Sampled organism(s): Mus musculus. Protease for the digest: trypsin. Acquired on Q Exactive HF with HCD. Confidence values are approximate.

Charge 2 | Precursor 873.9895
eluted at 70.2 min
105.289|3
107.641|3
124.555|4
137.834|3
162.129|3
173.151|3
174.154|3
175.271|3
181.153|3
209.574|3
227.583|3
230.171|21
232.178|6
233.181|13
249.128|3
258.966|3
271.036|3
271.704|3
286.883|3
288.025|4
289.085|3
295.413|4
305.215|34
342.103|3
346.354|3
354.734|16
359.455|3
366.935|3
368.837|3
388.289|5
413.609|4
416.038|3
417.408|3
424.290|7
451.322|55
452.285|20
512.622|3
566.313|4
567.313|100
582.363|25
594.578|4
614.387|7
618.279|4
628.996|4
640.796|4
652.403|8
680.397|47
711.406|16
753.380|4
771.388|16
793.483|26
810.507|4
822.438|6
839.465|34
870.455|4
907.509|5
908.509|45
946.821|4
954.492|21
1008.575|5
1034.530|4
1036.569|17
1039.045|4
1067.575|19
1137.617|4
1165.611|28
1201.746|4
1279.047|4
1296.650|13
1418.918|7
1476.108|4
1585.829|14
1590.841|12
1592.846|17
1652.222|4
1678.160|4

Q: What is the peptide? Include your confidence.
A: [TMTpro]-FDILDQEMK[TMTpro]
ID confidence: 99%

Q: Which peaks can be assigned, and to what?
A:
m/z 305.22: intact tag
m/z 424.29: a1
m/z 451.32: y1
m/z 452.29: b1
m/z 567.31: b2
m/z 582.36: y2
m/z 652.40: a3
m/z 680.40: b3
m/z 711.41: y3
m/z 793.48: b4
m/z 822.44: y4-17
m/z 839.47: y4
m/z 908.51: b5
m/z 954.49: y5
m/z 1008.58: a6
m/z 1036.57: b6
m/z 1067.58: y6
m/z 1137.62: a7
m/z 1165.61: b7
m/z 1296.65: b8

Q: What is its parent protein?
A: Spectrin beta chain, erythrocytic (Sptb, P15508), residues 882 to 890.

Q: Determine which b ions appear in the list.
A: b1, b2, b3, b4, b5, b6, b7 and b8.

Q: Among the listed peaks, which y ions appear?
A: y1, y2, y3, y4, y5 and y6.

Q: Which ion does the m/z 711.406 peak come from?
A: For m/z 711.406, the assignment is y3: the last 3 residues (EMK), charge 1+.